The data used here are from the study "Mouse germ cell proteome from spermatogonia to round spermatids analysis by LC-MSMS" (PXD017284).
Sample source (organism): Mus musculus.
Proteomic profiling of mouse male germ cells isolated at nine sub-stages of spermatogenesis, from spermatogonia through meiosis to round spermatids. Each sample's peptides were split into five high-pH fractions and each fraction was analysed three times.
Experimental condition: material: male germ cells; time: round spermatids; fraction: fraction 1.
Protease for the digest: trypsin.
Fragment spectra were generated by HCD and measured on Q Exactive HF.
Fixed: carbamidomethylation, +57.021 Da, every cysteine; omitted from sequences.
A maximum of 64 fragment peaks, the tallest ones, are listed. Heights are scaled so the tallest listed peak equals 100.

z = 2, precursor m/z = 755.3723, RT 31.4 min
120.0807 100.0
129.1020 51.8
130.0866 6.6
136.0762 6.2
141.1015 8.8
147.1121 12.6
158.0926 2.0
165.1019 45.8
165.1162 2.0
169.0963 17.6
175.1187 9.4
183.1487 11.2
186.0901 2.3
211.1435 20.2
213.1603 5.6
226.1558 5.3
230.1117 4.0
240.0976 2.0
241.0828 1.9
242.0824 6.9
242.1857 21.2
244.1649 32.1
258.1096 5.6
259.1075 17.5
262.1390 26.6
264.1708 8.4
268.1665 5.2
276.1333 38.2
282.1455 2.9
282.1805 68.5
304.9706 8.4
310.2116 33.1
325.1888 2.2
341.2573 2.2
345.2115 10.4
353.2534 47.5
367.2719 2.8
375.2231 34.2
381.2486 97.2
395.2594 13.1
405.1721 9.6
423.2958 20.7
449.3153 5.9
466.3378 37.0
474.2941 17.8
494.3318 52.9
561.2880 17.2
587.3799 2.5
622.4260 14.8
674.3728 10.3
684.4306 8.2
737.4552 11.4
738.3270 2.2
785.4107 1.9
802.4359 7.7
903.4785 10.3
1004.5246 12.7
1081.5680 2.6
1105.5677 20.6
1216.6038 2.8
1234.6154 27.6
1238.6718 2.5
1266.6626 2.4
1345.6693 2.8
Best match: FQETTTQISETPK
Conf.: secure
Also possible: none found
Share of listed intensity explained: 36%; Cleavages seen: 10 of 12
Assignments:
imm. F	120.0807
y1-18	129.1020
y1-17	130.0866
y1	147.1121
y2-18	226.1558
y2	244.1649
b2-17	259.1075
b2	276.1333
y3	345.2115
b3	405.1721
y5	561.2880
y6	674.3728
y7-17	785.4107
y7	802.4359
y8	903.4785
y9	1004.5246
y10	1105.5677
y11-18	1216.6038
y11	1234.6154